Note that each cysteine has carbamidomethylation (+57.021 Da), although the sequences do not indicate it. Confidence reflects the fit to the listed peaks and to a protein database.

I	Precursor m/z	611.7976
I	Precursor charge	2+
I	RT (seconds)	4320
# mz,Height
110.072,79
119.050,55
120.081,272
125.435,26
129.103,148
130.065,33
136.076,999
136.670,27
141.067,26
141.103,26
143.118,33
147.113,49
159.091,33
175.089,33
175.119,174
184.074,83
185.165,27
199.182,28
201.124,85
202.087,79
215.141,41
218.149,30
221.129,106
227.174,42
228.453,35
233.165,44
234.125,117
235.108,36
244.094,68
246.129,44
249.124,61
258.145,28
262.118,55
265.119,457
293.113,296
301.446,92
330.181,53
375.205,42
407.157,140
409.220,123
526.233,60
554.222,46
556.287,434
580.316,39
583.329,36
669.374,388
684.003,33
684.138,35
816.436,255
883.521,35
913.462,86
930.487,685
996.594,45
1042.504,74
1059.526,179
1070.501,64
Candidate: YENFIFSFR
Estimated probability: 99%
Other candidates: none
PTMs: none
Molecular formula: C60H79N13O15
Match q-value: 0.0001
Source protein: Interferon-induced very large GTPase 1 (si:dkey-85k7.12, A0A8M2BJH6)
Location: 1062-1070
Taxon: Danio rerio
Neutral mass: 1221.581 Da
Order taken from the database: S7-F8
Matched peaks: 120.081 is imm F, 136.076 is imm Y, 175.119 is y1, 234.125 is internal-NF-28, 235.108 is internal-FS, 244.094 is internal-EN, 262.118 is internal-NF, 265.119 is a2, 293.113 is b2, 375.205 is internal-NFI, 407.157 is b3, 409.220 is y3, 526.233 is a4, 554.222 is b4, 556.287 is y4, 669.374 is y5, 816.436 is y6, 913.462 is y7-17, 930.487 is y7, 1042.504 is y8-17, 1059.526 is y8

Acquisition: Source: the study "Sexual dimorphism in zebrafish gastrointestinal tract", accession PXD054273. Derived from Danio rerio. Experimental condition: material: gastrointestinal tract. Proteins were cut into peptides with trypsin. Spectra were acquired by HCD fragmentation; the instrument was Q Exactive HF.